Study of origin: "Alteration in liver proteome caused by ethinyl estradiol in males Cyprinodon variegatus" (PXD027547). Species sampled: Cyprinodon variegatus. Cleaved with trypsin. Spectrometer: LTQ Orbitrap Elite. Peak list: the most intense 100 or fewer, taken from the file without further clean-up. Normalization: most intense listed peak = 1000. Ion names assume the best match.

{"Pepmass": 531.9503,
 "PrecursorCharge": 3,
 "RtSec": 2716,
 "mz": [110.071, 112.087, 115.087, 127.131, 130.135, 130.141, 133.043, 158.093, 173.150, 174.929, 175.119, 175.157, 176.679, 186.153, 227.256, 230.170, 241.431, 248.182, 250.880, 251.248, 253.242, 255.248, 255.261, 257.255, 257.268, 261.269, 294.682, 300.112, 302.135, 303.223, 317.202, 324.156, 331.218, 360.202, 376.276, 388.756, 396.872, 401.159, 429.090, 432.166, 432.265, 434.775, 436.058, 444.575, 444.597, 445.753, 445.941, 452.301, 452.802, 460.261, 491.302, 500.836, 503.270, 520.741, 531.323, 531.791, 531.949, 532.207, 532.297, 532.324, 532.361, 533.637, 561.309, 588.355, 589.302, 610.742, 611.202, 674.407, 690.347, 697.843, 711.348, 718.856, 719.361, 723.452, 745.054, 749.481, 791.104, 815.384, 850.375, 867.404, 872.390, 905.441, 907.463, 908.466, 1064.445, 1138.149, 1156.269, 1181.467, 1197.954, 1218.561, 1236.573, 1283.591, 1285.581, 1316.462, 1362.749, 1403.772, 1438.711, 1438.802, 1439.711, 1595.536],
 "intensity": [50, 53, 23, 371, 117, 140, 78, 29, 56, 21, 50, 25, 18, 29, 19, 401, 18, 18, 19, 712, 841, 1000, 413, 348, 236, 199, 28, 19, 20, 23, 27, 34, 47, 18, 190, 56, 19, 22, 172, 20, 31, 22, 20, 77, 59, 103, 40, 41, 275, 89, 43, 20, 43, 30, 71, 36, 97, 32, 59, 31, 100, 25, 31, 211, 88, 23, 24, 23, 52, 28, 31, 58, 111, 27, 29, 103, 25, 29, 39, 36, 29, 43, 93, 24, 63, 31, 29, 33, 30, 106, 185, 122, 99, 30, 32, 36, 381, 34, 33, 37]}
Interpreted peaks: 376.28 = y1, 491.30 = y2, 588.36 = y3, 294.68 = y3(2+), 503.27 = y6(2+), 331.22 = b1, 460.26 = b2, 589.30 = b3, 690.35 = b4, 850.38 = b5, 1218.56 = b8, 303.22 = a1, 432.27 = a2, 561.31 = a3, 531.95 = prec(3+), 112.09 = imm. R-NH3, 133.04 = imm. C(cam), 230.17 = tag ion, 127.13 = reporter ion, 130.14 = reporter ion, 130.14 = reporter ion
Top hit: [TMT6plex]-TEETC[Carbamidomethyl]RPDK[TMT6plex]
Confidence: 90%
Mods: a TMT 6/10/11-plex tag on the N-terminus, carbamidomethylation on C5 and a TMT 6/10/11-plex tag on K9; Elemental formula: C60[13C]8H114N16[15N]2O23S; Precursor mass error: +3.6 ppm; Share of listed intensity explained: 23%; Bonds covered: 8 of 8; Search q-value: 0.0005; From protein: CD59 glycoprotein-like (A0A3Q2CD72); Location: 37-45; Neutral mass: 1592.829 Da; Residues whose order the peaks leave open: none